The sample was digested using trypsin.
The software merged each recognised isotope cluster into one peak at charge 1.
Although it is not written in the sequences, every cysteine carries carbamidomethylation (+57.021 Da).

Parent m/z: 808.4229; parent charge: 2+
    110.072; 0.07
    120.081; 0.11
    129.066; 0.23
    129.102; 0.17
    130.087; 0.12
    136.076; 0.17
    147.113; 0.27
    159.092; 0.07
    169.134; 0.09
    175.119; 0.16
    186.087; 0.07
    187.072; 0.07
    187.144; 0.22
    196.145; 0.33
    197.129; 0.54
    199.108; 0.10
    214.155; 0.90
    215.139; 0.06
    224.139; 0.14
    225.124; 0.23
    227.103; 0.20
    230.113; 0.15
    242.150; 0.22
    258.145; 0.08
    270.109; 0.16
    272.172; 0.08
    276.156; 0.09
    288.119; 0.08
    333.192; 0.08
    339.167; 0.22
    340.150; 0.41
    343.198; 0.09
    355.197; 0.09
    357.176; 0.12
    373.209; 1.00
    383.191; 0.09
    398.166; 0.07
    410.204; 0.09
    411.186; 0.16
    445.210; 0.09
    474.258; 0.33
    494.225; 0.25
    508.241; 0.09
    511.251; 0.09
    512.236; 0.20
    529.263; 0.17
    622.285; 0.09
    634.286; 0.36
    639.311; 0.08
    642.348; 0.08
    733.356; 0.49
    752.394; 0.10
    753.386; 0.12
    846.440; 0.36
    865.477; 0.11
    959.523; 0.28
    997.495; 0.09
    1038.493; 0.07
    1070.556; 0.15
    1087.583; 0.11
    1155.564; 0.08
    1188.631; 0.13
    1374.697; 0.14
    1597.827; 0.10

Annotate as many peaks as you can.
129.102 y1-H2O | 130.087 y1-NH3 | 147.113 y1 | 187.072 DA internal | 199.108 TP internal | 214.155 a2 | 224.139 b2-H2O | 225.124 b2-NH3 | 227.103 PE internal | 230.113 TQ internal | 242.150 b2 | 258.145 y2-H2O | 270.109 DAT-H2O internal | 276.156 y2 | 288.119 DAT internal | 339.167 b3-H2O | 340.150 b3-NH3 | 343.198 TQL internal | 355.197 y3-H2O | 357.176 b3 | 373.209 y3 | 410.204 b4-H2O | 411.186 b4-NH3 | 474.258 y4 | 511.251 b5-H2O | 512.236 b5-NH3 | 529.263 b5 | 634.286 y5 | 639.311 b6-H2O | 733.356 y6 | 752.394 b7-H2O | 846.440 y7 | 865.477 b8-H2O | 959.523 y8 | 1070.556 y9-NH3 | 1087.583 y9 | 1188.631 y10 | 1374.697 y12

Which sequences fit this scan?
QIDATQLIVCTPEK (prob. 0.99)

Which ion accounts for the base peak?
That peak, m/z 373.209, is y3: the last 3 residues (PEK), charge 1+.

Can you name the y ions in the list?
y1, y2, y3, y4, y5, y6, y7, y8, y9, y10 and y12.

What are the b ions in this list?
b2, b3 and b5.